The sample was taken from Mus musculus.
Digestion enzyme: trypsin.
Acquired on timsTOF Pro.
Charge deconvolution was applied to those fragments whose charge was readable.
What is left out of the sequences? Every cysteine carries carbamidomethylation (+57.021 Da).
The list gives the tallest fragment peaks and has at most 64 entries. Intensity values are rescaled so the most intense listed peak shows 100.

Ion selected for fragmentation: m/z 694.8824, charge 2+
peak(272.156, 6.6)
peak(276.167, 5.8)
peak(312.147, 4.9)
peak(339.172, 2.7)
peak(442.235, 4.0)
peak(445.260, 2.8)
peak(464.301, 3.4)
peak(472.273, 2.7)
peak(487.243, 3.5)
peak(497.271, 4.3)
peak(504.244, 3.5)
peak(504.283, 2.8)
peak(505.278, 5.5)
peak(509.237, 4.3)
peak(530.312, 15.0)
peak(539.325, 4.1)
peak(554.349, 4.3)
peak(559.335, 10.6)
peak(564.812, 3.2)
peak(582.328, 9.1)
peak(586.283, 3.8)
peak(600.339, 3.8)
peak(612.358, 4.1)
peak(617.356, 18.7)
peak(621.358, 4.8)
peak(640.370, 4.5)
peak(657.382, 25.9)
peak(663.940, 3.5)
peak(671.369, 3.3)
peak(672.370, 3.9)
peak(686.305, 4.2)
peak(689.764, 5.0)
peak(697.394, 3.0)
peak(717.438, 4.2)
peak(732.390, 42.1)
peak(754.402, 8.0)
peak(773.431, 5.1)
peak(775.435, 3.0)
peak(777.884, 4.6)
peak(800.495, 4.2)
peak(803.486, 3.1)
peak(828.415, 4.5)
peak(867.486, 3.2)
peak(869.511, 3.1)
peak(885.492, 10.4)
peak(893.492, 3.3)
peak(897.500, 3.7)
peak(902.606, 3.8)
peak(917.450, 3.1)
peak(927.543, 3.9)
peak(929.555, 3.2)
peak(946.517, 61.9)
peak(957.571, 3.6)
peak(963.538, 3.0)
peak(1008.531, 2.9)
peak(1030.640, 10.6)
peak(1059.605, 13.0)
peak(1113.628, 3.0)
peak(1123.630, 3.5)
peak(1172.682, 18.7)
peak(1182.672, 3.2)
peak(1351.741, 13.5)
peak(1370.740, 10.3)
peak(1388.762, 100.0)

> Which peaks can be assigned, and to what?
{"276.167": "y2", "504.283": "y4", "530.312": "y8(2+)", "600.339": "y5-17", "617.356": "y5", "621.358": "y10-18(2+)", "657.382": "b5", "732.390": "y6", "754.402": "b6-18", "867.486": "b7-18", "885.492": "b7", "946.517": "y7", "1059.605": "y8", "1172.682": "y9", "1388.762": "parent"}

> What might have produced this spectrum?
ESLLK[+86.0368]DLLDTR
Probability: 90%